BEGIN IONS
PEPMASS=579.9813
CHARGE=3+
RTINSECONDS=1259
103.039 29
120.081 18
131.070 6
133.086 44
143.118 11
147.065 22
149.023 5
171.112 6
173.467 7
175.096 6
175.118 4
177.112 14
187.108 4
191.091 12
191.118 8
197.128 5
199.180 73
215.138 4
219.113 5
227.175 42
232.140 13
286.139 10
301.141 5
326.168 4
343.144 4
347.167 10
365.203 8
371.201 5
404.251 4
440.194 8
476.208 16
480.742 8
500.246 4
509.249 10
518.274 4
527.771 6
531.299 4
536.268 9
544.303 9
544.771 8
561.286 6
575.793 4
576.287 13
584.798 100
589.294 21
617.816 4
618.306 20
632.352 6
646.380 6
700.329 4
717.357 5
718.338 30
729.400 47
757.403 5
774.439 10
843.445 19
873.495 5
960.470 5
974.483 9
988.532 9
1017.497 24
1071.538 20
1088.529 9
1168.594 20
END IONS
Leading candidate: ILLTEPPMNPTK(+114.04)NR [0.99]
Elemental formula: C75H128N22O23S; Calculated mass: 1736.9243 Da; Error: -1.3 ppm; Intensity explained: 46%; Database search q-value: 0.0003; Measured neutral mass: 1736.922 Da
Annotation: 584.798 y9²⁺, 199.180 a2, 729.400 y5, 227.175 b2, 1071.538 y8, 1168.594 y9, 843.445 y6, 576.287 y9-NH3²⁺, 536.268 y8²⁺, 974.483 y7, 440.194 PPMN internal, 365.203 y5²⁺, 632.352 y4, 197.128 LT-H2O internal, 343.144 PMN internal, 575.793 y9-H2O²⁺, 175.118 y1, 531.299 y3, 215.138 LT internal

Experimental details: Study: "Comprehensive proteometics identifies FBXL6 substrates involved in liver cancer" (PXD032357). Origin (species): Mus musculus. The sample: material: liver tissue; health: hepatocellular carcinoma. The enzyme used for digestion was trypsin. Data were collected with HCD fragmentation on Orbitrap Fusion.